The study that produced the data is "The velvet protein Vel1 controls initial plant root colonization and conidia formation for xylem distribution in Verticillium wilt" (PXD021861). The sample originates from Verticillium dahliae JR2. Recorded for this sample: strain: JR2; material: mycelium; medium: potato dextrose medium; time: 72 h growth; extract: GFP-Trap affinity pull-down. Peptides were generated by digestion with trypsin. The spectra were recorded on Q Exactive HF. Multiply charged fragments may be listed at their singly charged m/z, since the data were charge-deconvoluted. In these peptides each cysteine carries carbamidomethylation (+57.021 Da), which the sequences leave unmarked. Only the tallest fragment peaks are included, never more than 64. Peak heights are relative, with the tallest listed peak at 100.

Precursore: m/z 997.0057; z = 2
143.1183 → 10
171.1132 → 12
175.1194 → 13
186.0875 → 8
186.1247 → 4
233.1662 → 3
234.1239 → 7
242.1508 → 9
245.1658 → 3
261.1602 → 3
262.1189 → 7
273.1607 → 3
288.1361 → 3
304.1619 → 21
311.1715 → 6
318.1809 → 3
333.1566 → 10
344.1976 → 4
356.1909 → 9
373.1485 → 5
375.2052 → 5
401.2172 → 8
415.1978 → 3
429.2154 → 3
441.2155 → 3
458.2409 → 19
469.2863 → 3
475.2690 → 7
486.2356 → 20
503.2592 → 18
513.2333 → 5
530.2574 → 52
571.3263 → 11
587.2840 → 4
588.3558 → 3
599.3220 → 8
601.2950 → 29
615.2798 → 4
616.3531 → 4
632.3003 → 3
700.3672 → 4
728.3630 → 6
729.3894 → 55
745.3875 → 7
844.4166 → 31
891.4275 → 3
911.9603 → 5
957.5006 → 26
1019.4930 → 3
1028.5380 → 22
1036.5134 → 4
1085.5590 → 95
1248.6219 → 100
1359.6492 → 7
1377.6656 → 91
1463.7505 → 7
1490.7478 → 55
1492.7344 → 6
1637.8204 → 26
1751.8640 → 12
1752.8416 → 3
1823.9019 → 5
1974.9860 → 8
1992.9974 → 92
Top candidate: GLANFLEYGAIDKAPEER (0.99)
PTMs: none
Chemical formula: C89H137N23O29
Monoisotopic mass: 1991.9953 Da
Cleavages seen: 15 of 17
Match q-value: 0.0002
From protein: Elongation factor Tu (BJF96_g1463, A0A2J8D5X0)
Organism: Verticillium dahliae
Fragment annotation:
y1 175.1194
y2 304.1619
y4 530.2574
y5 601.2950
y6 729.3894
y7 844.4166
y8 957.5006
y9 1028.5380
y10 1085.5590
y11 1248.6219
y12 1377.6656
y13 1490.7478
y14 1637.8204
y15 1751.8640
y16^2+ 911.9603
b2 171.1132
b3 242.1508
b4 356.1909
b5 503.2592
b7 745.3875
b10 1036.5134
b14 1463.7505
y3-H2O 415.1978
y4-NH3 513.2333
y12-H2O 1359.6492
b5-NH3 486.2356
b6-NH3 599.3220
b7-NH3 728.3630
b8-NH3 891.4275
b10-NH3 1019.4930
a2 143.1183
a5 475.2690
p 1992.9974
int AN 186.0875
int FL-CO 233.1662
int NF-CO 234.1239
int FL 261.1602
int NF 262.1189
int ANF 333.1566
int NFL 375.2052